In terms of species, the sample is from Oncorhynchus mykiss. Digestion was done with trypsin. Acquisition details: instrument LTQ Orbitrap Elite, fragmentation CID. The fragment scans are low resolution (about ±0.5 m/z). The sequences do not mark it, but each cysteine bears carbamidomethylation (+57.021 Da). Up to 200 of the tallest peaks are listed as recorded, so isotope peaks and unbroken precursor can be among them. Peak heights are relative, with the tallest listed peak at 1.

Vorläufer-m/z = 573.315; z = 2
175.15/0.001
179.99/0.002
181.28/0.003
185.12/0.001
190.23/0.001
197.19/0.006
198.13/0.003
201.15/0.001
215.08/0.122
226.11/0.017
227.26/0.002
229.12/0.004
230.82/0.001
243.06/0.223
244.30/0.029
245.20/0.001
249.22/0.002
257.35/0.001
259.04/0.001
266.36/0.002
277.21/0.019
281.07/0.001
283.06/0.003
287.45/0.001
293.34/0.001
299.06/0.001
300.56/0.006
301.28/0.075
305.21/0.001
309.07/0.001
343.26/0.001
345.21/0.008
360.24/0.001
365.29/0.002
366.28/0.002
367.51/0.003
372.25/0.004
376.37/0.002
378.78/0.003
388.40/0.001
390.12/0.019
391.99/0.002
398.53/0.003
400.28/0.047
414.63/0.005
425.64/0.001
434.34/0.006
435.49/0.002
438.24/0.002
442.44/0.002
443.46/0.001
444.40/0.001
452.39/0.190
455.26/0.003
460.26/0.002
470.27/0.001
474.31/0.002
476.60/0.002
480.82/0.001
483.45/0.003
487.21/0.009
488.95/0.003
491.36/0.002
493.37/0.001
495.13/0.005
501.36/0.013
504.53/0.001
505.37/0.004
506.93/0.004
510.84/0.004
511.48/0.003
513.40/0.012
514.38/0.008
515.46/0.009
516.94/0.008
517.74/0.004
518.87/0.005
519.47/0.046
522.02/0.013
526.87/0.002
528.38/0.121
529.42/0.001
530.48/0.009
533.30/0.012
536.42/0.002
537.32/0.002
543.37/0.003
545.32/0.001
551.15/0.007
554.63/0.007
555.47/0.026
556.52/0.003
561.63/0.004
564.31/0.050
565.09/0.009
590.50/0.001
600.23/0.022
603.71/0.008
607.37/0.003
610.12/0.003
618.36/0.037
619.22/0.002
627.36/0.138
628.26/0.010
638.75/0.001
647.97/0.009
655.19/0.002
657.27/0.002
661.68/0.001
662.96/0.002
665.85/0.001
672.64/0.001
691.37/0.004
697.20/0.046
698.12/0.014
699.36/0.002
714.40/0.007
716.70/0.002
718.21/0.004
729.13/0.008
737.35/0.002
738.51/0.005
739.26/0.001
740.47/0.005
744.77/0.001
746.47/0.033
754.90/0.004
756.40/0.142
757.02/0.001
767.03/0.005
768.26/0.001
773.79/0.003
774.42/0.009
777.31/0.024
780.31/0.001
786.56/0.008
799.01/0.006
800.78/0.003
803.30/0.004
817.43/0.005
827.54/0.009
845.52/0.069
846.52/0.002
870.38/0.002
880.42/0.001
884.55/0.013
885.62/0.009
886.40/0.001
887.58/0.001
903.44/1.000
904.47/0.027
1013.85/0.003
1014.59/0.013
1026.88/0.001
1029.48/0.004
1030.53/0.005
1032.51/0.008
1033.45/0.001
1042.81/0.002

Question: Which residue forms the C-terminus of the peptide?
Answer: Lysine (K).

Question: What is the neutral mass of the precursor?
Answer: Using (m/z − 1.00728) × 2, the mass is 1144.615 Da.

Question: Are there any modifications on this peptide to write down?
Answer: Negative.

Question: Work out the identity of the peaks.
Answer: y3 +GPK 301.28; y4 +V 400.28; y5 +Q 528.38; y6 +V 627.36; y7 +E 756.40; y8 +F 903.44; y8 2+ 452.39; b2 +LE 243.06; b4 +FE 519.47; b5 +V 618.36; b6 +Q 746.47; b7 +V 845.52; b5-H2O 600.23; a2 215.08; prec-H2O 2+ 564.31; y5 13C 529.42; b5 13C 619.22; y6 13C 628.26; b7 13C 846.52; y8 13C 904.47

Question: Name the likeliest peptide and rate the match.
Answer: LEFEVQVGPK (firm)

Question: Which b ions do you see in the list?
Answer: b2, b4, b5, b6 and b7.

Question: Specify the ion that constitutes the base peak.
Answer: What appears at m/z 903.44 is y8, namely the last 8 residues (FEVQVGPK), charge 1+.

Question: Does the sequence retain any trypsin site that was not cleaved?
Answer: Count: 0.